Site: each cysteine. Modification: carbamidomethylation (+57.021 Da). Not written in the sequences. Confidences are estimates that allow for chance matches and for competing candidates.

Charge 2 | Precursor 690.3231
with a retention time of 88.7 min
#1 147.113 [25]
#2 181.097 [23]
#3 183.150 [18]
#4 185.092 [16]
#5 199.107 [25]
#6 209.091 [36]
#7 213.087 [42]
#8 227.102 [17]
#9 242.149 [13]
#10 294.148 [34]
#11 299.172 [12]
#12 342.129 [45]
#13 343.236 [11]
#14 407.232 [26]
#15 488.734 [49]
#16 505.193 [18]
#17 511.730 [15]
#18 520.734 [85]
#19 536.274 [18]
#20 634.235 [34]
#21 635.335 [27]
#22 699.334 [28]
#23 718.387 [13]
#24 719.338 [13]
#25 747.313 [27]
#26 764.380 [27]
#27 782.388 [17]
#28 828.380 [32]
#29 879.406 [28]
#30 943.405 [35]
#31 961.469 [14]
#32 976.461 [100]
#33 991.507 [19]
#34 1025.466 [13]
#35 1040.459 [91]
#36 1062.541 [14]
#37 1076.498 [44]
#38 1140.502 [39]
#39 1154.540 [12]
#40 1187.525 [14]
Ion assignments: 147.113 = y1, 199.107 = a2, 209.091 = b2-H2O, 227.102 = b2, 294.148 = y2, 342.129 = int PDE, 343.236 = y3-CH4SO, 407.232 = y3, 488.734 = y8-CH4SO^2, 505.193 = int PDEY, 511.730 = y8-H2O^2, 520.734 = y8^2, 536.274 = y4, 634.235 = int PDEYE, 635.335 = y5-CH4SO, 699.334 = y5, 764.380 = y6-CH4SO, 828.380 = y6, 879.406 = y7-CH4SO, 943.405 = y7, 976.461 = y8-CH4SO, 1040.459 = y8
Best candidate: EPLPDEYELM[Oxidation]K (confidence 0.99)
PTMs: oxidation on M10
Calculated mass: 1378.6326 Da
Order not fixed by the main ion series: E1-P2

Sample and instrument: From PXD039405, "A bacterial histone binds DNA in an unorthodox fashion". Conditions of this sample: organism: Bdellovibrio bacteriovorus; material: cells; extract: whole cell extract; method: Q Exactive, HCD, 120 min gradient. Cleaved with trypsin. Peptides were fragmented with HCD.